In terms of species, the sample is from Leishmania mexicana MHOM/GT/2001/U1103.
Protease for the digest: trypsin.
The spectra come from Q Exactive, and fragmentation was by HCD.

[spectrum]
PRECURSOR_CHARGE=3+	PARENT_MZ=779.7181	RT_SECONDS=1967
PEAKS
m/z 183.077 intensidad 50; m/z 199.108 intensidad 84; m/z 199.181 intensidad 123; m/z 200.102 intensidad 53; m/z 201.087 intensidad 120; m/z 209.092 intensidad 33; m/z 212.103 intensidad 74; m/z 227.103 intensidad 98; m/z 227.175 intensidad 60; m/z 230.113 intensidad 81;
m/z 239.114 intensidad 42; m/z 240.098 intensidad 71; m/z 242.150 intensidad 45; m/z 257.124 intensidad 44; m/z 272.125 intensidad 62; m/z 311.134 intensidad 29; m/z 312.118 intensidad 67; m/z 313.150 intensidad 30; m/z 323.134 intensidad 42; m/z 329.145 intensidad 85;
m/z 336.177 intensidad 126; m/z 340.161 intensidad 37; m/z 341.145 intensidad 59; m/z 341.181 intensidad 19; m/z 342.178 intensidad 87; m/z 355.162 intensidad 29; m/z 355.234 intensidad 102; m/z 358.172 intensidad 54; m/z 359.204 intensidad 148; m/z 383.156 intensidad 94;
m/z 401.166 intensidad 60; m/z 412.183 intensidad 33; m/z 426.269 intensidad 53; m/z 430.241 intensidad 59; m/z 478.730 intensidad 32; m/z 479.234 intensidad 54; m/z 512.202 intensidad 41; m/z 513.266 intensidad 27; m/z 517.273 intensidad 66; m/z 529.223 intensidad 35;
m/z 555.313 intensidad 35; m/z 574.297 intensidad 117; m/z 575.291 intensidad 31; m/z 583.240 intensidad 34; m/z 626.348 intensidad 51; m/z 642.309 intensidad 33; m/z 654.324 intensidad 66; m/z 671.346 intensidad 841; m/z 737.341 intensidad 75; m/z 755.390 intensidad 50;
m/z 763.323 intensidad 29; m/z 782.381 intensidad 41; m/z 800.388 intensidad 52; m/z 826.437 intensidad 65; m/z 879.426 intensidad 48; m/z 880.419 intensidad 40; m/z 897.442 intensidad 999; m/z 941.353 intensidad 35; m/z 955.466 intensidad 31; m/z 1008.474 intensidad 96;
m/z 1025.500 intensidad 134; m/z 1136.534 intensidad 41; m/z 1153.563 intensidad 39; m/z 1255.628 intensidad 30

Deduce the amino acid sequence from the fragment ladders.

The precursor's neutral mass is 2336.132 Da, given m/z 779.7181 and charge 3+.

y series, read from the C-terminus, starting from water plus a proton (19.018):
y? 359.204: +340.186 = a gap that this step does not resolve
y? 430.241: +71.037 = A
y? 517.273: +87.032 = S
y? 574.297: +57.024 = G
y? 671.346: +97.049 = P
y? 800.388: +129.042 = E
y? 897.442: +97.054 = P
y? 1025.500: +128.058 = Q
y? 1153.563: +128.063 = Q
Intact peptide (MH+) less the final y ion: 1183.58 = a gap that this step does not resolve

b series, reading in from the N-terminus, initial value a proton (1.007):
b2 227.175: +226.168 = possibly L/I + L/I
b3 355.234: +128.059 = Q
b4 426.269: +71.035 = A
b5 555.313: +129.044 = E
b6 626.348: +71.035 = A
b7 755.390: +129.042 = E
b8 826.437: +71.047 = A
b9 955.466: +129.029 = E

From b 955.466, y 1153.563 and the neutral mass: 229.12 = possibly Q + T (order not shown)

From these steps alone: <226.168>QAEAEAE<229.12>QQPEPGSA<340.186>.

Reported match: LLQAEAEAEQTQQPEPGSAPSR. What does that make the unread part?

226.168: LL, 226.168 by calculation
229.12: QT, 229.106 by calculation
340.186: PSR, 340.186 by calculation
Its calculated mass is 2336.124 Da, and the precursor gives 2336.132.

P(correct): 99%
Matched peaks: 183.077 int(AE-18); 199.108 int(PE-28); 199.181 a2; 200.102 int(QA); 201.087 int(AE); 209.092 int(PE-18); 212.103 int(QT-18); 227.103 int(PE); 227.175 b2; 230.113 int(QT); 242.150 int(LQ); 257.124 int(QQ); 272.125 int(AEA); 311.134 int(QAE-18); 313.150 int(PGSA); 329.145 int(QAE); 336.177 y7^2+; 340.161 int(QTQ-18); 342.178 y3-17; 355.162 int(QPE); 355.234 b3; 358.172 int(QTQ); 359.204 y3; 401.166 int(AEAE); 426.269 b4; 430.241 y4; 517.273 y5; 555.313 b5; 574.297 y6; 626.348 b6; 654.324 y7-17; 671.346 y7; 755.390 b7; 782.381 y8-18; 800.388 y8; 826.437 b8; 879.426 y9-18; 880.419 y9-17; 897.442 y9; 955.466 b9; 1008.474 y10-17; 1025.500 y10; 1136.534 y11-17; 1153.563 y11